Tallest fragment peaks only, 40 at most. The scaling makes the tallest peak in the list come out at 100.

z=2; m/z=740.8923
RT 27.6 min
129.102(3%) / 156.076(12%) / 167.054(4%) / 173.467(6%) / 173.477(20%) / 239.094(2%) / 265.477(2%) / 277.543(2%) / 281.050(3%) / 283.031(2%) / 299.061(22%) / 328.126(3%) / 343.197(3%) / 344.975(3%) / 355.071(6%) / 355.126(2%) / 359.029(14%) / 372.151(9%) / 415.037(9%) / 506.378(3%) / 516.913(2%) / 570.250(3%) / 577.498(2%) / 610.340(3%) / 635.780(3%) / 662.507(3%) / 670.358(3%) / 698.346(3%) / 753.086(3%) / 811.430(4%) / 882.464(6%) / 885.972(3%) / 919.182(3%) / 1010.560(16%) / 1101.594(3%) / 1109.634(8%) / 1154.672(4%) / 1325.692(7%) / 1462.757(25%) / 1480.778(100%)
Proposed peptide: NEQVKAIKELGDH (prob. 99%)
Mods: none; Precursor error: +1.3 ppm; Cleavages seen: 8 of 12; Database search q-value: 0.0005; Order not fixed by the main ion series: N1-Q3, E9-L10, G11-D12
Identified fragments:
m/z 156.076: y1+
m/z 328.126: y3+
m/z 570.250: y5+
m/z 698.346: y6+
m/z 811.430: y7+
m/z 882.464: y8+
m/z 1010.560: y9+
m/z 1109.634: y10+
m/z 372.151: b3+
m/z 670.358: b6+
m/z 1325.692: b12+
m/z 610.340: y11-H2O++
m/z 355.126: b3-NH3+
m/z 1480.778: prec+

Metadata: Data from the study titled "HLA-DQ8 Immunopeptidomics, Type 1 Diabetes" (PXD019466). The analysed material came from Homo sapiens. Sample details: material: B lymphoblastoid cells (EBV-transformed), HLA-DQ8 immunopurified peptides; extract: anti-HLA-DQ immunoaffinity, acid elution. The analysis was done without digesting the sample with a protease. Source instrument: Orbitrap Fusion.